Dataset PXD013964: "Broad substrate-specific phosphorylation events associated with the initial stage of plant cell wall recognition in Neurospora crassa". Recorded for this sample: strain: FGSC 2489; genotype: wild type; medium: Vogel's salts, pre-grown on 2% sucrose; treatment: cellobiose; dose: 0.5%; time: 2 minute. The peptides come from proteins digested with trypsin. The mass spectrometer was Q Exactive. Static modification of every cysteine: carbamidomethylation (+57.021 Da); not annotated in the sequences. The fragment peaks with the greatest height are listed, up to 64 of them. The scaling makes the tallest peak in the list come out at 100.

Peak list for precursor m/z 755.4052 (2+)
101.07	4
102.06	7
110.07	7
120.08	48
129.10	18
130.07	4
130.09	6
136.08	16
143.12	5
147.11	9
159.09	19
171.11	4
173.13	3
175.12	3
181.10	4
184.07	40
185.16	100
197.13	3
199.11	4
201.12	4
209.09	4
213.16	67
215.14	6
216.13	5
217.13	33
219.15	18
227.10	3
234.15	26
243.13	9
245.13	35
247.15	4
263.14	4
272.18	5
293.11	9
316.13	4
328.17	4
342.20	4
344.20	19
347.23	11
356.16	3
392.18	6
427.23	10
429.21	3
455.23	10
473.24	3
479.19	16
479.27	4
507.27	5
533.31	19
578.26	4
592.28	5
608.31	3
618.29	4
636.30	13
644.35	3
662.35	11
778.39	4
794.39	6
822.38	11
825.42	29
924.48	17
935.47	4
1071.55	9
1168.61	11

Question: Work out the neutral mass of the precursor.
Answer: 1508.796 Da, obtained as 2 × (m/z − 1.00728).

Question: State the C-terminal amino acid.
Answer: Lysine (K).

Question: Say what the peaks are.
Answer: y1 +K 147.11, y2 +S 234.15, y3 +I 347.23, y4 +W 533.31, y5 +E 662.35, y6 +Y 825.42, y7 +V 924.48, y8 +F 1071.55, y9 +P 1168.61, b2 +VL 213.16, b3 +E 342.20, y1-H2O 129.10, y1-NH3 130.09, y2-H2O 216.13, y5-H2O 644.35, a2 185.16, internal IS-CO 173.13, internal EP-CO 199.11, internal IS 201.12, internal EP-H2O 209.09, internal LE-CO 215.14, internal PF-CO 217.13, internal FV-CO 219.15, internal EP 227.10, internal LE 243.13, internal PF 245.13, internal FV 247.15, internal VY 263.14, internal YE 293.11, internal EW 316.13, internal PFV 344.20, internal VYE 392.18, internal EWI 429.21, internal EPFV 473.24, internal YEW 479.19, internal PFVY 507.27, internal VYEW 578.26, internal YEWI 592.28, internal PFVYE 636.30, internal PFVYEW 822.38, imm. E 102.06, imm. F 120.08, imm. Y 136.08, imm. W 159.09

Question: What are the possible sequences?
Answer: VLEPFVYEWISK
Conf.: high
Alternative assignments: none close

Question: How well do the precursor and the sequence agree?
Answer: Error +2.9 ppm vs. calculated m/z 755.4030.

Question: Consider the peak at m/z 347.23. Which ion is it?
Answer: The ion y3 accounts for m/z 347.23: the last 3 residues (ISK), charge 1+.

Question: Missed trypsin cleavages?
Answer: No missed cleavages.

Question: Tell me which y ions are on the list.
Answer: y1, y2, y3, y4, y5, y6, y7, y8 and y9.